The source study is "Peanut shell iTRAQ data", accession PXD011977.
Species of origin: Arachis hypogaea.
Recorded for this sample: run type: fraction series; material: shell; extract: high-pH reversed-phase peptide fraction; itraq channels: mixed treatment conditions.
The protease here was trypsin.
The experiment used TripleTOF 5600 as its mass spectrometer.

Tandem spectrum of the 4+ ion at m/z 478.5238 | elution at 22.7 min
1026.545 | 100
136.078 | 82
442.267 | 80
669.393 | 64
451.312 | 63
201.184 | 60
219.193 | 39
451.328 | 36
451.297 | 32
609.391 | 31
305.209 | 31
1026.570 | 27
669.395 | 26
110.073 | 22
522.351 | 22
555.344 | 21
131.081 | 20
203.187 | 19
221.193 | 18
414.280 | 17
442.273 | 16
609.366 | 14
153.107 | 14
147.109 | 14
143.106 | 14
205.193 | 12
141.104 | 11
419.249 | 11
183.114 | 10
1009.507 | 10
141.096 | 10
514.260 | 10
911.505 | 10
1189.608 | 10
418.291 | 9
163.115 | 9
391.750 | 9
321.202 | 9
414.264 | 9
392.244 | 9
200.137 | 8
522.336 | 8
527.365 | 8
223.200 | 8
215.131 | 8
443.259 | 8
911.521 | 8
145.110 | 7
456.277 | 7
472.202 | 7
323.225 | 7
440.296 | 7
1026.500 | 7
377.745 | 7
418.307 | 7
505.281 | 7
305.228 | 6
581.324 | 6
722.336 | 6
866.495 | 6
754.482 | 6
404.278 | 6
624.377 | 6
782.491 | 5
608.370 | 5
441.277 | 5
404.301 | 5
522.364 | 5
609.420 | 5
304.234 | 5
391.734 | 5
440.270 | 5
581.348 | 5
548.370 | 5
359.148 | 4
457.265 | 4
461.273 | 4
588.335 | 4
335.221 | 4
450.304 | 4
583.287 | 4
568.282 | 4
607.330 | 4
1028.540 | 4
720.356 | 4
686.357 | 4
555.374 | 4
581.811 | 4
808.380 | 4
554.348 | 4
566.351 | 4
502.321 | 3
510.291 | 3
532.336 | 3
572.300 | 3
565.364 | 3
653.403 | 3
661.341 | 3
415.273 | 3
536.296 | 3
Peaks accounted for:
y1: 451.312
y2: 522.351
y3: 609.391
b1: 442.273
b3: 669.395
b4: 782.491
b4^2: 391.750
b5: 911.521
b6: 1026.545
b7: 1189.608
b6-17: 1009.507
b9-18^2: 686.357
a1: 414.280
a2: 527.365
a4: 754.482
int(NLED): 472.202
immonium H: 110.073
immonium Y: 136.078
whole tag: 305.209
Possible peptides:
1) [iTRAQ8plex]-HINLEDYISAK[iTRAQ8plex] (confident)
Calculated mass: 1910.0723 Da; Mass error: -3.2 ppm; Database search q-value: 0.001; Protein: Amidase domain-containing protein (Ahy_B03g062391, A0A444ZUG5); Species: Arachis hypogaea; Neutral mass: 1910.066 Da; Stretches of unproven order: I2-N3